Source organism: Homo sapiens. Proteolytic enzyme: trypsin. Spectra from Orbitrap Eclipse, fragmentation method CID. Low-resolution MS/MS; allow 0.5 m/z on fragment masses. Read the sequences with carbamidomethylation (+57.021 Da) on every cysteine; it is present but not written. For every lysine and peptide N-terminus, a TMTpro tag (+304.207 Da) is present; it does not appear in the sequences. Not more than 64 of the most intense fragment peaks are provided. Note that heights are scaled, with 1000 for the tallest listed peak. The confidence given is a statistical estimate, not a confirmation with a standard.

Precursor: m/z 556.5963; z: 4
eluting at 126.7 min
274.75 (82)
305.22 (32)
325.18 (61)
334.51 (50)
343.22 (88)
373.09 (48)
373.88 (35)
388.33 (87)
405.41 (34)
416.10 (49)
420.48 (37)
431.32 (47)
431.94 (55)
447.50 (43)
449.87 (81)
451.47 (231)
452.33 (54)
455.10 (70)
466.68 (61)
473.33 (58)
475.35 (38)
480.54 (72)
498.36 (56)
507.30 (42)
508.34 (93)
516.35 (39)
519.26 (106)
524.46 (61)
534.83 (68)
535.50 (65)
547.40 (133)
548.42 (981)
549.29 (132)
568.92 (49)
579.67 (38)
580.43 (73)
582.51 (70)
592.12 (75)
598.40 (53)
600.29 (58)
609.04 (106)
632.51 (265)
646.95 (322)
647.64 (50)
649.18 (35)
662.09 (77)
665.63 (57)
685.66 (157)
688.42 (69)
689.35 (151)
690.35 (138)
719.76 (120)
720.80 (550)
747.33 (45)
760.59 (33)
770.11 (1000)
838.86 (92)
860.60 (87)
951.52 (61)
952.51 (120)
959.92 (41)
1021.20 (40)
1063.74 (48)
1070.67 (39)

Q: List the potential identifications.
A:
1. VDLIDKFVHPK | confident

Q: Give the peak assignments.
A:
- 274.75: y(2)++
- 343.22: y(3)++
- 451.47: y(1)+
- 452.33: y(1)+ 13C
- 519.26: b(2)+
- 548.42: y(2)+
- 549.29: y(2)+ 13C
- 632.51: b(3)+
- 646.95: b(6)++
- 685.66: y(3)+
- 720.80: b(7)++
- 770.11: b(8)++
- 838.86: b(9)++
- 860.60: b(5)+